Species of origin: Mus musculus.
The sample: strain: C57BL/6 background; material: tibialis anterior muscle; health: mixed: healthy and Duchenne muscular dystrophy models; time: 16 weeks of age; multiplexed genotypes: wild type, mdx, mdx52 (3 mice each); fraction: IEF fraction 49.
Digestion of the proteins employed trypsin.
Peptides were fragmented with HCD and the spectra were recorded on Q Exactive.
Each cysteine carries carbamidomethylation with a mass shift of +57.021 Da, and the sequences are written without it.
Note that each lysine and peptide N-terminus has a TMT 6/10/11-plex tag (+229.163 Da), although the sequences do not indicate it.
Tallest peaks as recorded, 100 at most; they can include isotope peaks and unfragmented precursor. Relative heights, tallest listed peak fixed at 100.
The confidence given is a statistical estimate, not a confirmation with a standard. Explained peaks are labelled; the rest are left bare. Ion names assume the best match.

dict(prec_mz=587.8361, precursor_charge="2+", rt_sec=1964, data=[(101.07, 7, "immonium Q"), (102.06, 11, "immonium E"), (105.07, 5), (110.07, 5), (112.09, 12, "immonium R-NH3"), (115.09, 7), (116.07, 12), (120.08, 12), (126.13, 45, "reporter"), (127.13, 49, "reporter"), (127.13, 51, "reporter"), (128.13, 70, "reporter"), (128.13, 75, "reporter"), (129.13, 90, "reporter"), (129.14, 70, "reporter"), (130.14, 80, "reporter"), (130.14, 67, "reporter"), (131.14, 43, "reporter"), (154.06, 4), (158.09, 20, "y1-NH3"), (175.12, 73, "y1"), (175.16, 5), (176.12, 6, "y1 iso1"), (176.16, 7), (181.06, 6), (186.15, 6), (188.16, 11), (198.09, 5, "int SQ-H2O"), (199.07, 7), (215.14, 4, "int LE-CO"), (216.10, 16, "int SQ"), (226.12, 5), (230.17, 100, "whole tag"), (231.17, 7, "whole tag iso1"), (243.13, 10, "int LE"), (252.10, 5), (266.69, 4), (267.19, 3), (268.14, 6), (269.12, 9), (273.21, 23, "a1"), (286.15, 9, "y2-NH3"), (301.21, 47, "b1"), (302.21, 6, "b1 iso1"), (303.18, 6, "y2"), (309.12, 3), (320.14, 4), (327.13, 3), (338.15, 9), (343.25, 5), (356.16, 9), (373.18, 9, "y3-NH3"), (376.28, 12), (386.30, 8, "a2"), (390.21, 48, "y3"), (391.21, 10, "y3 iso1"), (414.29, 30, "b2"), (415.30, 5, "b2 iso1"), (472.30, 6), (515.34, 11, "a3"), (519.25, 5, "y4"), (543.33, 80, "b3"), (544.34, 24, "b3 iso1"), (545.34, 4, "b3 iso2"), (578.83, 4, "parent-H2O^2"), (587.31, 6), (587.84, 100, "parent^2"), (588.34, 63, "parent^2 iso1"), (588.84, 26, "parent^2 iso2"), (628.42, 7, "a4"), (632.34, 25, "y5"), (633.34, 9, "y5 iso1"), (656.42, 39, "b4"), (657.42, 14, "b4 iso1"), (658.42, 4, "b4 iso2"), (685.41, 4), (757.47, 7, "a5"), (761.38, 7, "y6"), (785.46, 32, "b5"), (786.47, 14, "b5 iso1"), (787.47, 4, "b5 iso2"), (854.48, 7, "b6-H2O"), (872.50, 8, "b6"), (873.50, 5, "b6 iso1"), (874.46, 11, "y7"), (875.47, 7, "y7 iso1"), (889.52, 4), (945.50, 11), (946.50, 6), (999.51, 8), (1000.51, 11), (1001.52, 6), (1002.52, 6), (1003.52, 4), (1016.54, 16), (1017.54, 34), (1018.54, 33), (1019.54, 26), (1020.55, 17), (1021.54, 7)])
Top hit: ALELESQR
Match confidence: almost certain, 99%
Modifications: only the fixed ones | Calculated mass: 1173.6556 Da | Bond coverage: 7 of 7 | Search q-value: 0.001 | Protein: Tumor necrosis factor alpha-induced protein 2 (Tnfaip2, Q61333)